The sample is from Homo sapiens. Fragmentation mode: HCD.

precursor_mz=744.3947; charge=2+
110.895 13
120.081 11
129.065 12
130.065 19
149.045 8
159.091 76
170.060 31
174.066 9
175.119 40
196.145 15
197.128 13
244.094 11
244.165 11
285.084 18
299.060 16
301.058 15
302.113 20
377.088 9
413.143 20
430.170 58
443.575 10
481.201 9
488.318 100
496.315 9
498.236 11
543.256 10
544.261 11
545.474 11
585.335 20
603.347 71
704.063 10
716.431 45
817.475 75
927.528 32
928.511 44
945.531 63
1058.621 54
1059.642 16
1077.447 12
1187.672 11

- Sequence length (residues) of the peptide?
  12 residues in total.

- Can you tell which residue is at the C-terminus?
  R (arginine).

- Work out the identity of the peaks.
  - imm(W), 159.09
- y1, 175.12
- internal-DQ, 244.09
- b2, 302.11
- b3-NH3, 413.14
- b3, 430.17
- y4, 488.32
- b4, 543.26
- y5-H2O, 585.34
- y5, 603.35
- y6, 716.43
- y7, 817.48
- y8-H2O, 927.53
- y8-NH3, 928.51
- y8, 945.53
- y9, 1058.62

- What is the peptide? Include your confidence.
  WDQIQTIDSLLR (confidence 0.99)

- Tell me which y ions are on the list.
  y1, y4, y5, y6, y7, y8 and y9.

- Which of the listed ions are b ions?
  b2, b3 and b4.